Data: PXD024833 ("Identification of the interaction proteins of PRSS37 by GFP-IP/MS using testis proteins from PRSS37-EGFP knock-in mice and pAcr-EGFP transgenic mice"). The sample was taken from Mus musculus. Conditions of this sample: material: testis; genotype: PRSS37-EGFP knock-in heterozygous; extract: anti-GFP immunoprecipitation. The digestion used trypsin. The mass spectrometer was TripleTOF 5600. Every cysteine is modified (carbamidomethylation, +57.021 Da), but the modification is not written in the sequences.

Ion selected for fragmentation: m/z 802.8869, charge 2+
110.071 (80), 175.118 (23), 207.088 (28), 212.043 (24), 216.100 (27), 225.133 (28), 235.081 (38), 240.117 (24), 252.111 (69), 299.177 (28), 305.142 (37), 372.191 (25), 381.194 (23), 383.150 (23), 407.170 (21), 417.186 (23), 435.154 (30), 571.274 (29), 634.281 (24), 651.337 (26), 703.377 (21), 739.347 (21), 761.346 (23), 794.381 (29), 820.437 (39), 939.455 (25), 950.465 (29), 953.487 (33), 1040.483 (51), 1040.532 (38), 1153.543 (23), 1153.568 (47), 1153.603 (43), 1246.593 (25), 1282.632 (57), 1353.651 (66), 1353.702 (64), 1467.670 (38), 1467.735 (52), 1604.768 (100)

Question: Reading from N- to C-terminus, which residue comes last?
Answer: Arginine, symbol R.

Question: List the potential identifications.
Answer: {"HNAELSSYESQIAR": 0.99}

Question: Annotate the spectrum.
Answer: [(175.118, "y1"), (703.377, "y6"), (953.487, "y8"), (1040.483, "y9"), (1153.568, "y10"), (1282.632, "y11"), (1353.651, "y12"), (1467.735, "y13"), (252.111, "b2"), (739.347, "b7"), (235.081, "b2-NH3"), (435.154, "b4-NH3"), (794.381, "p-NH3^2+"), (1604.768, "p"), (216.100, "internal SQ"), (110.071, "Imm-H")]

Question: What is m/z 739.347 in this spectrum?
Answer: The peak at m/z 739.347 is assigned to b7, which represents the first 7 residues (HNAELSS), charge 1+.

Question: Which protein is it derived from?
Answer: Coiled-coil domain-containing protein 171 (Ccdc171, E9Q1U1), residues 58 to 71.

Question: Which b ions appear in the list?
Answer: b2 and b7.

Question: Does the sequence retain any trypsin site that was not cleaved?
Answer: No, none.